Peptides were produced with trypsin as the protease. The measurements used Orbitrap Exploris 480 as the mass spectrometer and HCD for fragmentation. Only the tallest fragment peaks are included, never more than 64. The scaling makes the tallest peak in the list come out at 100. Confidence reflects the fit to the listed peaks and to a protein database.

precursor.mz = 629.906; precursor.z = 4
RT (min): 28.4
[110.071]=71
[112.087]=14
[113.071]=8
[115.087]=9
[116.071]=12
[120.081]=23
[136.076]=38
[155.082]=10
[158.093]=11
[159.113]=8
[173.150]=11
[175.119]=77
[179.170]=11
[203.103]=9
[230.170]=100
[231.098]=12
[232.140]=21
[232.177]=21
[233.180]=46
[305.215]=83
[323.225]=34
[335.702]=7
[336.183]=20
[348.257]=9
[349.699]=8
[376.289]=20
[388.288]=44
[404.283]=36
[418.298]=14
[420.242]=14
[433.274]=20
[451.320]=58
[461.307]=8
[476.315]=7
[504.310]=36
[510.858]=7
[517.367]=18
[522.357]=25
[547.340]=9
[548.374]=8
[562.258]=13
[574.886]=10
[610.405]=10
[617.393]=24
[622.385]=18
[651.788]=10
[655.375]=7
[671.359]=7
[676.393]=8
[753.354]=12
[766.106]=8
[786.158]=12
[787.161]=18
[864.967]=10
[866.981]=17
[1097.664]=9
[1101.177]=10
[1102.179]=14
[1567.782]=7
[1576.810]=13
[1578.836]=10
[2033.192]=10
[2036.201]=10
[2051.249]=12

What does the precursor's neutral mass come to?
Mass (neutral) 2515.595 Da, computed as (m/z − 1.00728) × 4.

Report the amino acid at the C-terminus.
K, that is, lysine.

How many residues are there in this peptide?
12 residues in total.

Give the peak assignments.
intact tag	305.215
y1	451.320
b1	404.283
y2	522.357
y6+++	433.274
a1	376.289
b2	517.367
b6++	610.405
b5++	574.886
b4++	510.858

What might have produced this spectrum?
[TMTpro]-VLK[TMTpro]AQAQSQK[TMTpro]AK[TMTpro]
Confidence: very high

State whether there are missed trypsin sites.
Uncut after K3 and K10; total 2.

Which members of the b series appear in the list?
b1, b2, b4, b5 and b6.

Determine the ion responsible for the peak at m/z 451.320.
That's y1 at m/z 451.320, in other words the last residue (K), charge 1+.

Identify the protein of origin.
Large ribosomal subunit protein eL34 (RPL34, P49207), residues 106 to 117.